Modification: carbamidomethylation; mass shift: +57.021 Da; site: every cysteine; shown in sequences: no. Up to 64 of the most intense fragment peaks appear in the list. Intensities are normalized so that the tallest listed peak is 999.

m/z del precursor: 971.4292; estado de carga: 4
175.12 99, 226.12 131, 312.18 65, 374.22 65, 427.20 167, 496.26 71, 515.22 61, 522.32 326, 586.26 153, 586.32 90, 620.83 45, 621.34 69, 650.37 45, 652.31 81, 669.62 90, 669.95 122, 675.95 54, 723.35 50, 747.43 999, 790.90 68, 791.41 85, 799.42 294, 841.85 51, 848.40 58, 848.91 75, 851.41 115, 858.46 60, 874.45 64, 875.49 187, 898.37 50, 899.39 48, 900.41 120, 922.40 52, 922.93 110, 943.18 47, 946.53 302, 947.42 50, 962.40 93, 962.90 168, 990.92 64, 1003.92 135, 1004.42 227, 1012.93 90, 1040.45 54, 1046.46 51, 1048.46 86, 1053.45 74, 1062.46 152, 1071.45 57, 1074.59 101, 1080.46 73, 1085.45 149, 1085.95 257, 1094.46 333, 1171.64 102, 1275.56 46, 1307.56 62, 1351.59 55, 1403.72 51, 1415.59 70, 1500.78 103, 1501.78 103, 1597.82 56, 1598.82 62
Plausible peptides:
* SSEPVREDSSGM[+15.9949]HHENQTYPPYS[+79.9663]PQAQPQPIHR, probability 99%
Chemical formula: C161H241N50O59PS
Monoisotopic mass: 3881.6853 Da
Error: +0.6 ppm
Matched intensity: 70%
Measured neutral mass: 3881.688 Da
Peaks accounted for:
175.12,y1 +R
312.18,y2 +H
522.32,y4 +PI
650.37,y5 +Q
747.43,y6 +P
374.22,y6²⁺
875.49,y7 +Q
946.53,y8 +A
1074.59,y9 +Q
1171.64,y10 +P
586.32,y10²⁺
848.40,y14²⁺
900.41,b8
1415.59,b13
898.37,b16²⁺ +HEN
962.40,b17²⁺ +Q
1012.93,b18²⁺ +T
1094.46,b19²⁺ +Y
858.46,y7-NH3
620.83,y11-H3PO4²⁺
1403.72,y12-H3PO4
1500.78,y13-H3PO4
1597.82,y14-H3PO4
799.42,y14-H3PO4²⁺
1351.59,b13-CH4SO
1003.92,b18-H2O²⁺
1004.42,b18-NH3²⁺
1085.45,b19-H2O²⁺
1085.95,b19-NH3²⁺
1307.56,b23-H3PO4²⁺
226.12,internal PQ
848.91,y14²⁺ isotope
962.90,b17²⁺ isotope
1501.78,y13-H3PO4 isotope
1598.82,y14-H3PO4 isotope

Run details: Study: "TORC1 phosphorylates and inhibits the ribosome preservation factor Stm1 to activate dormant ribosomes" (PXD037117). Species in the dataset: Saccharomyces cerevisiae and Homo sapiens. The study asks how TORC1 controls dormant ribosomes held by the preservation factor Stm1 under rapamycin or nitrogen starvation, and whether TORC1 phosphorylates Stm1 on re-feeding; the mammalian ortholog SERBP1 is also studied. Sample conditions: extract: phosphopeptides (Fe(III)-IMAC enrichment). Data acquired on Orbitrap Fusion Lumos.